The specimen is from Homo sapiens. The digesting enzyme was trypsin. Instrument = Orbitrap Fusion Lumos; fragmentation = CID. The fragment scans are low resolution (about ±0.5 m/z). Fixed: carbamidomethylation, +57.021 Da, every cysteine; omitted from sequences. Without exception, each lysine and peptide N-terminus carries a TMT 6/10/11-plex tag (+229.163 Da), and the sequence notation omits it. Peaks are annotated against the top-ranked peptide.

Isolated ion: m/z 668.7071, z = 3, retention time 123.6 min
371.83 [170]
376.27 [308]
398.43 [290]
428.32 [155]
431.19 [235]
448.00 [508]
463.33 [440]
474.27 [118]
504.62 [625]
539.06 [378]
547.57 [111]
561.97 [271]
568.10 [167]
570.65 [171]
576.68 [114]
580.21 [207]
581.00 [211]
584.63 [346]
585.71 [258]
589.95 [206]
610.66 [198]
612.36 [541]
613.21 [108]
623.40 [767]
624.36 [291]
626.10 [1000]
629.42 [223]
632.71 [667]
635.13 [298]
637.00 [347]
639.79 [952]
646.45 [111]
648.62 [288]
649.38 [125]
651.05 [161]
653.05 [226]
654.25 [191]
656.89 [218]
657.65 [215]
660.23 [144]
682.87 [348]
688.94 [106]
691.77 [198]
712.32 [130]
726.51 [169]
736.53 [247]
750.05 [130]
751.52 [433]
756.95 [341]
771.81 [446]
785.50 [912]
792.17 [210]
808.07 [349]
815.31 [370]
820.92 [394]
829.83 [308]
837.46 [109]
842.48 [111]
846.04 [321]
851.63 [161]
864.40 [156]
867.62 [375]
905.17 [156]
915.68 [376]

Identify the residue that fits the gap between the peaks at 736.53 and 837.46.
Subtraction gives 100.93, which matches the residue mass of threonine (T) (101.05).

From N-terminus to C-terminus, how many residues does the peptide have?
13 residues long.

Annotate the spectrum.
376.27 = y1, 448.00 = b6²⁺, 463.33 = y2, 504.62 = b7²⁺, 584.63 = b8²⁺, 623.40 = y3, 624.36 = y3 13C, 635.13 = b9²⁺, 726.51 = y10²⁺, 736.53 = y4, 771.81 = b11²⁺, 815.31 = b12²⁺, 837.46 = y5

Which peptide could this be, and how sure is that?
SVHIEVLCTLCSK
Estimated probability: 99%

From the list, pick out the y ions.
y1, y2, y3, y4, y5 and y10.